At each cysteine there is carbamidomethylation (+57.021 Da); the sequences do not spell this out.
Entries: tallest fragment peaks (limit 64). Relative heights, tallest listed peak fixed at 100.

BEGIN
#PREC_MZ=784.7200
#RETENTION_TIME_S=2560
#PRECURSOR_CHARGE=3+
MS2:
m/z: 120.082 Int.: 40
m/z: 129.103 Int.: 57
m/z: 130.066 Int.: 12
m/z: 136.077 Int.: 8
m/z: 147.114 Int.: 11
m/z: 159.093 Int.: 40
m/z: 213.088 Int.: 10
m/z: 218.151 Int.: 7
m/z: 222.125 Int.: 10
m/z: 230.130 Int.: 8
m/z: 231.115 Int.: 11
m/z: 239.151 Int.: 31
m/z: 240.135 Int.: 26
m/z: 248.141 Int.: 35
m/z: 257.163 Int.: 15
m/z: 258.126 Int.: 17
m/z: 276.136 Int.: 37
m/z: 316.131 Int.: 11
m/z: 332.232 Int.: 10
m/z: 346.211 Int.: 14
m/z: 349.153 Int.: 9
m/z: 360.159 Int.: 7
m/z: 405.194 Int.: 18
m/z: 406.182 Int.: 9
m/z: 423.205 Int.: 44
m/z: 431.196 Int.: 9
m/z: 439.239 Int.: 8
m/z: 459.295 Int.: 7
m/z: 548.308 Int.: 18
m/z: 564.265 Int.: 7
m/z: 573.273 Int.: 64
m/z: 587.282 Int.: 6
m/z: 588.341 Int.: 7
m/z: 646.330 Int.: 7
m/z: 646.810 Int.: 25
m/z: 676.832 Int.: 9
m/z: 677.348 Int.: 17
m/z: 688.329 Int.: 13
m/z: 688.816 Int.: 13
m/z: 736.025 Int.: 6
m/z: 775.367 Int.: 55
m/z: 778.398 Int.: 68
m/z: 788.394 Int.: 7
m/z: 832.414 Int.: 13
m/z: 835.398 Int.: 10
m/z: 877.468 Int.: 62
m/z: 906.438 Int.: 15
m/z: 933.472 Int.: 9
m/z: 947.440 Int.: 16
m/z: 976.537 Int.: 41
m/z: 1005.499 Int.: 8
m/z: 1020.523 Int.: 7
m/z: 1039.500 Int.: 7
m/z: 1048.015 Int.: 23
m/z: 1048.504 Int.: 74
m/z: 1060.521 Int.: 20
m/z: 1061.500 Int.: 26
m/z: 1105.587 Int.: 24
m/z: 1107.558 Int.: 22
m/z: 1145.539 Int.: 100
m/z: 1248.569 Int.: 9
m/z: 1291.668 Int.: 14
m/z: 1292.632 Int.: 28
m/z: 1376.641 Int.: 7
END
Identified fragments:
y(19) 2+ 1048.504
y(7) 778.398
y(8) 877.468
y(1)-H2O 129.103
y(9) 976.537
imm. W 159.093
imm. F 120.082
b(2)-H2O 239.151
b(2)-NH3 240.135
b(10) 1061.500
y(10) 1105.587
y(5) 548.308
y(6) 677.348
b(2) 257.163
y(11) 1291.668
b(12) 2+ 688.816
y(1) 147.114
int(Q[Deamidated]W) 316.131
int(PD) 213.088
y(3) 332.232
int(PDFA) 431.196
y(8) 2+ 439.239
y(19)-H2O 2+ 1039.500
b(12) 1376.641
b(7) 788.394
y(11) 2+ 646.330
int(PDF) 360.159
Likeliest peptide: KQPDFATSGQ[Deamidated]WEVVTESEGKK
Match confidence: 0.98
Mods: deamidation on Q10
Theoretical neutral mass: 2351.1281 Da
Matched intensity: 48%
Cleavages seen: 11 of 20
Protein match: Flavin-containing monooxygenase 5 (FMO5, P49326)
Residues: 116-136
Neutral mass: 2351.138 Da
Order taken from the database: K1-Q2, P3-T7, S8-Q10, S17-E18, G19-K20

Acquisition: Sample origin: Homo sapiens. Protease for the digest: trypsin. Spectra were acquired by HCD fragmentation.